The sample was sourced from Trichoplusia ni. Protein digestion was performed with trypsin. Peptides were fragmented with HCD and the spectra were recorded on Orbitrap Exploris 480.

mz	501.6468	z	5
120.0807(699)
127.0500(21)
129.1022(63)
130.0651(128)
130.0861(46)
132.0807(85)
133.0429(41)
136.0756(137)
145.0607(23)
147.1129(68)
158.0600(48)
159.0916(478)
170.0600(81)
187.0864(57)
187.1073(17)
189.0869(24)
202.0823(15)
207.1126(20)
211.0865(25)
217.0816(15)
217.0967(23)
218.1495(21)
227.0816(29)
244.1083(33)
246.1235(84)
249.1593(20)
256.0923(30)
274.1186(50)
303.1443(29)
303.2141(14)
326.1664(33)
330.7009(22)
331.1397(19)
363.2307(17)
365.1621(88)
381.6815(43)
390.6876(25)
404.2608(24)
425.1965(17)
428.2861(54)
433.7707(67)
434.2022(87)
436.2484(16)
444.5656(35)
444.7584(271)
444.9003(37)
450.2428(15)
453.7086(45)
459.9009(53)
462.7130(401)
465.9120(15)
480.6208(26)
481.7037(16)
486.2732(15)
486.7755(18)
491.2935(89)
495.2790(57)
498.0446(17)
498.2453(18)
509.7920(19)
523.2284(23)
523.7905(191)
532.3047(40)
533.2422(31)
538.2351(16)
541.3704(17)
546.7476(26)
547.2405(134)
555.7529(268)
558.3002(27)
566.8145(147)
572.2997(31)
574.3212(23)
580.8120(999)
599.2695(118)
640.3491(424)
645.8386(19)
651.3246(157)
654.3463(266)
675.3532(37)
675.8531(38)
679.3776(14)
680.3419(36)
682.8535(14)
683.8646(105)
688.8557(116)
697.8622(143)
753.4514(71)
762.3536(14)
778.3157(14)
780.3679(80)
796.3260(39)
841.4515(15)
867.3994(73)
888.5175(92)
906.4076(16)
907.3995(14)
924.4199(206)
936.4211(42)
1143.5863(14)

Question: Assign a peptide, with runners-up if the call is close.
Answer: YRALRLDTGNFSWGSEC[Carbamidomethyl]STRK
Confidence: 99%
Other possibilities: none close

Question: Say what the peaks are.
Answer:
* 147.1129 = y1
* 303.2141 = y2
* 404.2608 = y3
* 491.2935 = y4
* 651.3246 = y5
* 326.1664 = y5 2+
* 780.3679 = y6
* 390.6876 = y6 2+
* 867.3994 = y7
* 434.2022 = y7 2+
* 924.4199 = y8
* 462.7130 = y8 2+
* 555.7529 = y9 2+
* 599.2695 = y10 2+
* 330.7009 = b5 2+
* 444.7584 = b7 2+
* 495.2790 = b8 2+
* 523.7905 = b9 2+
* 580.8120 = b10 2+
* 654.3463 = b11 2+
* 697.8622 = b12 2+
* 129.1022 = y1-H2O
* 130.0861 = y1-NH3
* 762.3536 = y6-H2O
* 381.6815 = y6-H2O 2+
* 425.1965 = y7-H2O 2+
* 906.4076 = y8-H2O
* 907.3995 = y8-NH3
* 453.7086 = y8-H2O 2+
* 546.7476 = y9-H2O 2+
* 547.2405 = y9-NH3 2+
* 303.1443 = b2-NH3
* 1143.5863 = b10-NH3
* 572.2997 = b10-NH3 2+
* 645.8386 = b11-NH3 2+
* 688.8557 = b12-H2O 2+
* 498.0446 = precursor-H2O 5+
* 498.2453 = precursor-NH3 5+
* 127.0500 = internal GS-H2O
* 145.0607 = internal GS
* 189.0869 = internal ST
* 217.0816 = internal DT
* 244.1083 = internal WG
* 246.1235 = internal SW-CO
* 274.1186 = internal SW
* 331.1397 = internal SWG
* 120.0807 = immonium F
* 133.0429 = immonium C(cam)
* 136.0756 = immonium Y
* 159.0916 = immonium W